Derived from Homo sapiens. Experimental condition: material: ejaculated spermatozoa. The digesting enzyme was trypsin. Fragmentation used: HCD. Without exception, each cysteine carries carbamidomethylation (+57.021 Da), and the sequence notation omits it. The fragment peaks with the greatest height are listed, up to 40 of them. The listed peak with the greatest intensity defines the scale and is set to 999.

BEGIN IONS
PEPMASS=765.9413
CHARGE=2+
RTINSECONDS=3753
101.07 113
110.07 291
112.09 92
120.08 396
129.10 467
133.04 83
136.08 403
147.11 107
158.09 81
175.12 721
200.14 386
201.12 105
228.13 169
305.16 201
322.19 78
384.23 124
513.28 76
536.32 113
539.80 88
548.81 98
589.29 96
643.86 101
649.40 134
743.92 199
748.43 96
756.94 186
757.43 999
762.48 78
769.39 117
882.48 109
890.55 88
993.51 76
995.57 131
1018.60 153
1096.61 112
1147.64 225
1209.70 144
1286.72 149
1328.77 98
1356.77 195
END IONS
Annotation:
m/z 175.12: y1
m/z 322.19: y2
m/z 536.32: y4
m/z 649.40: y5
m/z 762.48: y6
m/z 890.55: y7
m/z 1018.60: y8
m/z 1147.64: y9
m/z 228.13: b2
m/z 384.23: b3
m/z 513.28: b4
m/z 769.39: b6
m/z 882.48: b7
m/z 995.57: b8
m/z 1096.61: b9
m/z 548.81: b9++
m/z 1209.70: b10
m/z 1356.77: b11
m/z 158.09: y1-NH3
m/z 305.16: y2-NH3
m/z 1286.72: y10-NH3
m/z 643.86: y10-NH3++
m/z 539.80: b9-H2O++
m/z 200.14: a2
m/z 1328.77: a11
m/z 756.94: parent-H2O++
m/z 757.43: parent-NH3++
m/z 101.07: imm Q
m/z 112.09: imm R-NH3
m/z 120.08: imm F
Candidates: {"NIREQQILTLFR": 0.99}
Mods: none
Chemical formula: C68H115N21O19
Calculated monoisotopic mass: 1529.8678 Da
Precursor error: +0.2 ppm
Matched intensity: 75%
From protein: Endoribonuclease LACTB2 (LACTB2, Q53H82)
Residues: 218-229